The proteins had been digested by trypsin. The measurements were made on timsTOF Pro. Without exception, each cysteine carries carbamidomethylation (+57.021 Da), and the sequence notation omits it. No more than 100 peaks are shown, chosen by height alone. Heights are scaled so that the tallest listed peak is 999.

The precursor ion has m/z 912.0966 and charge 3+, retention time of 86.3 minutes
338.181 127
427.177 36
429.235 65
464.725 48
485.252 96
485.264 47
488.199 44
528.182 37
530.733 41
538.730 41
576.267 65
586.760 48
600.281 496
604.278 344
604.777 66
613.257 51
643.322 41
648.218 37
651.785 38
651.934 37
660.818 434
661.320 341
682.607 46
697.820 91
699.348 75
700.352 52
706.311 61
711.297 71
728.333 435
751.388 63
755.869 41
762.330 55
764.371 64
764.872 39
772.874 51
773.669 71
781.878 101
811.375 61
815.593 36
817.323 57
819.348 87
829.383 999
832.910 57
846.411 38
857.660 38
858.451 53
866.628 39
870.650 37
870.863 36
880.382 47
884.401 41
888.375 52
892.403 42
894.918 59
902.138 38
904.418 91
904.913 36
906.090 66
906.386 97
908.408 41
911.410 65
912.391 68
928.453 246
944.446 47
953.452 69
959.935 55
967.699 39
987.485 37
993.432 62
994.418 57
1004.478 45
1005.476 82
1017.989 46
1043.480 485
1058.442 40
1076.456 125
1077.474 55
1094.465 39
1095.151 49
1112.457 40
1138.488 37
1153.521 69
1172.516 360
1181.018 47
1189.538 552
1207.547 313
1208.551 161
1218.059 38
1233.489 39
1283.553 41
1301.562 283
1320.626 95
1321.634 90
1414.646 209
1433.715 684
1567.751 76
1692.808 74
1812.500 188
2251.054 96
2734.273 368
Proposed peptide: VSLEM[Oxidation]EGGSSTILLEEDVTQDFYR
Est. probability: 0.99
Mods: oxidation on M5; Elemental formula: C117H184N28O45S; Precursor error: -0.4 ppm; Matched intensity: 62%; Bond coverage: 19 of 23
Fragment ions:
338.18	y2
485.25	y3
600.28	y4
728.33	y5
829.38	y6
928.45	y7
464.73	y7^2
1043.48	y8
1172.52	y9
586.76	y9^2
1301.56	y10
1414.65	y11
764.37	y12^2
1153.52	y20^2
1218.06	y21^2
429.24	b4
576.27	b5
762.33	b7
819.35	b8
906.39	b9
993.43	b10
1094.47	b11
1207.55	b12
1320.63	b13
1433.72	b14
711.30	y5-NH3
811.38	y6-H2O
1283.55	y10-H2O
755.87	y12-NH3^2
888.38	b9-H2O
1076.46	b11-H2O
1189.54	b12-H2O
906.09	parent-H2O^3
2734.27	parent
764.87	y12^2 13C
1208.55	b12 13C
1321.63	b13 13C